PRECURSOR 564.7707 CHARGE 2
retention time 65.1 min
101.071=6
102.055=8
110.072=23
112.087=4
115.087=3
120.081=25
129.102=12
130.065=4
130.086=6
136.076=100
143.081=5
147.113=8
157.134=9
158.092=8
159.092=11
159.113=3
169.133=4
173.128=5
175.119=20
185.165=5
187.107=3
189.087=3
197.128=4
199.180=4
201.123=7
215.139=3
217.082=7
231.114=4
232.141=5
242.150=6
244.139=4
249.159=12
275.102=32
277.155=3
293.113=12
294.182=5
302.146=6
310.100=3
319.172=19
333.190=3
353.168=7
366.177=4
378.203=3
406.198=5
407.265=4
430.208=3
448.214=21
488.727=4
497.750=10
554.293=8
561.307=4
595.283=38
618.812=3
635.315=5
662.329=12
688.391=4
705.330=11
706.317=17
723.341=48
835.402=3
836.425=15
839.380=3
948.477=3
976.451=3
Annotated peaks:
175.119  y1 +R
232.141  y2 +G
319.172  y3 +S
448.214  y4 +E
595.283  y5 +F
723.341  y6 +Q
836.425  y7 +I
293.113  b2 +[Acetyl]-SY
406.198  b3 +I
158.092  y1-NH3
302.146  y3-NH3
430.208  y4-H2O
705.330  y6-H2O
706.317  y6-NH3
353.168  y6-H2O++
275.102  b2-H2O
102.055  a1
378.203  a3
189.087  int. ES-CO
217.082  int. ES
242.150  int. IQ
249.159  int. YI-CO
277.155  int. YI
101.071  immonium Q
112.087  immonium R-NH3
120.081  immonium F
136.076  immonium Y
Proposed peptide: [Acetyl]-SYIQFESGR
Confidence: very high
Modifications: acetylation on the N-terminus; Calculated mass: 1127.5247 Da; Intensity explained: 68%; Cleavages seen: 7 of 8; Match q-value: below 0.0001; Protein's organism: Drosophila melanogaster; Observed mass: 1127.527 Da; Residues whose order the peaks leave open: S1-Y2

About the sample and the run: The sample was obtained from Drosophila melanogaster. Digest: trypsin. Setup: Q Exactive, HCD.